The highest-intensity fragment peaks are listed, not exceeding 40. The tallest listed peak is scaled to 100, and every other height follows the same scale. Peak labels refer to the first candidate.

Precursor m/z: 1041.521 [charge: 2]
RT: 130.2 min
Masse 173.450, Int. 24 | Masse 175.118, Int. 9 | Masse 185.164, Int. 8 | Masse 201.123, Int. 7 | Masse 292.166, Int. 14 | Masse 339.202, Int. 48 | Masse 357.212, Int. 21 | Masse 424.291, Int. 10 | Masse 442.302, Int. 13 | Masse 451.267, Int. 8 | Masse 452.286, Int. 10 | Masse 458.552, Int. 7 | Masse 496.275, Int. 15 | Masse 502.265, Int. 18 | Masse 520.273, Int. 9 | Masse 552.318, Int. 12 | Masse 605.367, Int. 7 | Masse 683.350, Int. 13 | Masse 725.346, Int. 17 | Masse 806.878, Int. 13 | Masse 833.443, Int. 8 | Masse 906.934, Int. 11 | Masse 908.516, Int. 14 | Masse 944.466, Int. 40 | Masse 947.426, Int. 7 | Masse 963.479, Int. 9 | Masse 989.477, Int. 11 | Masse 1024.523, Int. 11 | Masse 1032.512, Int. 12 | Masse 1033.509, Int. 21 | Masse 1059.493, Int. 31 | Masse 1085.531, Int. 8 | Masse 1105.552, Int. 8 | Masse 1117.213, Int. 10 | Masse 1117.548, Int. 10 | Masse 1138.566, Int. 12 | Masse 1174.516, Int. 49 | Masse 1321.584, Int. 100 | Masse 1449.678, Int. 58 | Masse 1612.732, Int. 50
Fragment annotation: 175.118 is y1 +R; 451.267 is y3 +LY; 552.318 is y4 +T; 683.350 is y5 +M; 944.466 is y7 +NF; 1059.493 is y8 +D; 1174.516 is y9 +D; 1321.584 is y10 +F; 1449.678 is y11 +K; 725.346 is y11²⁺; 1612.732 is y12 +Y; 806.878 is y12²⁺; 906.934 is y14²⁺ +SI; 963.479 is y15²⁺ +I; 357.212 is b4; 908.516 is b8; 1138.566 is b10 +DD; 339.202 is b4-H2O; 452.286 is b5-H2O; 1032.512 is precursor-H2O²⁺; 201.123 is int(IS); 292.166 is int(YK)
Candidates, best first:
- VGISIYKFDDNFMTLYR, 99%
PTMs: none
Chemical formula: C97H144N22O27S
Intensity explained: 73%
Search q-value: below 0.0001

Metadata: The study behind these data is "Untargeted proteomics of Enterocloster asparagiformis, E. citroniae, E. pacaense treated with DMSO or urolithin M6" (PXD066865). Experimental condition: material: cell lysate; treatment: vehicle (DMSO); time: 4 h. Proteins were cut into peptides with trypsin. The experiment used Orbitrap Fusion as its mass spectrometer.